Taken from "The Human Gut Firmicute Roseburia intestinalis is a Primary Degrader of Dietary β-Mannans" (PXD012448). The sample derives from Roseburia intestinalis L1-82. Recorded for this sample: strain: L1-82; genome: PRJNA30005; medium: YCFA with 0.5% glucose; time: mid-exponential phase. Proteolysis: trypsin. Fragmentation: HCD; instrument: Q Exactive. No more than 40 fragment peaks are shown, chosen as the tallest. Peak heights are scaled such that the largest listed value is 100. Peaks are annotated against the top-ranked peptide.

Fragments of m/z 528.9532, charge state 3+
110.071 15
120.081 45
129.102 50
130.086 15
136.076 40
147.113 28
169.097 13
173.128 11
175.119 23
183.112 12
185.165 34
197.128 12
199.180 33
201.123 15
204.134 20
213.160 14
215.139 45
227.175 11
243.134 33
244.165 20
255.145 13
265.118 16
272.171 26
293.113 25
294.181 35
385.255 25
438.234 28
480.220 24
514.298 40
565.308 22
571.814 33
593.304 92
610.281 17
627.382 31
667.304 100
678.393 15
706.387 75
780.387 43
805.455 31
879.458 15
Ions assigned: 147.113 [y1], 294.181 [y2], 438.234 [y4], 610.281 [y6], 667.304 [y7], 780.387 [y8], 879.458 [y9], 480.220 [b5], 593.304 [b6], 706.387 [b7], 805.455 [b8], 129.102 [y1-H2O], 130.086 [y1-NH3], 565.308 [b12-H2O^2+], 678.393 [a7], 185.165 [IV-CO internal], 199.180 [II-CO internal], 213.160 [IV internal], 227.175 [II internal], 110.071 [imm H], 120.081 [imm F]
Putative IDs:
#1 HGIDGIIVIGGDGSFK	99%
Formula: C71H113N19O22 | Calculated monoisotopic mass: 1583.8308 Da | Precursor mass error: +4.4 ppm | Cleavages seen: 9 of 15 | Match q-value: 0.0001 | Protein match: ATP-dependent 6-phosphofructokinase (pfkA, C7G6D2) | Location: 96-111 | Organism: Roseburia intestinalis | Observed mass: 1583.838 Da | Order not fixed by the main ion series: H1-G5, G11-D12, G13-S14